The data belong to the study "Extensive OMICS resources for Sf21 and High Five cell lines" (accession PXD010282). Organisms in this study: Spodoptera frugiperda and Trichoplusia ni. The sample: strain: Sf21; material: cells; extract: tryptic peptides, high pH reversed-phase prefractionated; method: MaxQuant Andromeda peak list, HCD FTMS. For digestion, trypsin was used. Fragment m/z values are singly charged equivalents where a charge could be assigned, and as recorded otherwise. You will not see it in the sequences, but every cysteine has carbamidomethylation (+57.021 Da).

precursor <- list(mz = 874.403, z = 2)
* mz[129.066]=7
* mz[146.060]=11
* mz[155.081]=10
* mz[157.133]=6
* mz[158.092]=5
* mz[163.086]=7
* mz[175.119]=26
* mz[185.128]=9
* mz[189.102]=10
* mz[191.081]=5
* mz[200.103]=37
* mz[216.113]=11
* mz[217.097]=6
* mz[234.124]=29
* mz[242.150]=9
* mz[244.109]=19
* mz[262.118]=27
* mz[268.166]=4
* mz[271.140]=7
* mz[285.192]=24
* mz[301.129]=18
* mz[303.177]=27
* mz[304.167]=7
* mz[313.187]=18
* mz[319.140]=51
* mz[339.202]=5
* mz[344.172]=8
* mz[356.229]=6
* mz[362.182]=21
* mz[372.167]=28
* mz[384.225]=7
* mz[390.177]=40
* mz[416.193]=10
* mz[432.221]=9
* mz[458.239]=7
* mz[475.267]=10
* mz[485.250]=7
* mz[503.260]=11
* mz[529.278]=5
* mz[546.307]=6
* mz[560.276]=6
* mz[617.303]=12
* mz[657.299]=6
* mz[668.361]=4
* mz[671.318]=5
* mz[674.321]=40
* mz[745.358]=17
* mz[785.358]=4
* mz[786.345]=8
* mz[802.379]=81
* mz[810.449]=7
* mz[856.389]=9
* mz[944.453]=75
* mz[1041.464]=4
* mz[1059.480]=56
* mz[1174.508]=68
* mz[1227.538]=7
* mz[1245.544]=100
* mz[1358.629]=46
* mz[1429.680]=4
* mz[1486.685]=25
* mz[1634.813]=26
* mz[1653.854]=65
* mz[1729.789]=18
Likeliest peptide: W(kyn)AGALADDAAGAGGGAEGAR
Assignment confidence: probable, 90%
Lower-ranked matches: none
Elemental formula: C71H110N24O28
Monoisotopic mass: 1746.7921 Da
Cleavages seen: 16 of 19
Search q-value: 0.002
Protein match: SFRICE_030091 (SFRICE_030091, A0A2H1V2V3)
Order not fixed by the main ion series: W1-A2, G18-A19
Interpreted peaks: 129.066 = internal AG; 157.133 = internal AL-CO; 158.092 = y1-NH3; 163.086 = a1; 175.119 = y1; 185.128 = internal AL; 200.103 = internal AGA; 234.124 = a2; 242.150 = internal GAL; 244.109 = b2-H2O; 262.118 = b2; 271.140 = internal AAGA; 301.129 = b3-H2O; 303.177 = y3; 313.187 = internal AGAL; 319.140 = b3; 362.182 = a4; 372.167 = b4-H2O; 390.177 = b4; 432.221 = y4; 475.267 = a5; 485.250 = b5-H2O; 503.260 = b5; 560.276 = y6; 617.303 = y7; 657.299 = y8-NH3; 671.318 = b7-H2O; 674.321 = y8; 745.358 = y9; 785.358 = y10-NH3; 786.345 = b8-H2O; 802.379 = y10; 856.389 = y11-NH3; 944.453 = y12; 1041.464 = y13-H2O; 1059.480 = y13; 1174.508 = y14; 1227.538 = b15-H2O; 1245.544 = b15; 1358.629 = y16; 1486.685 = y18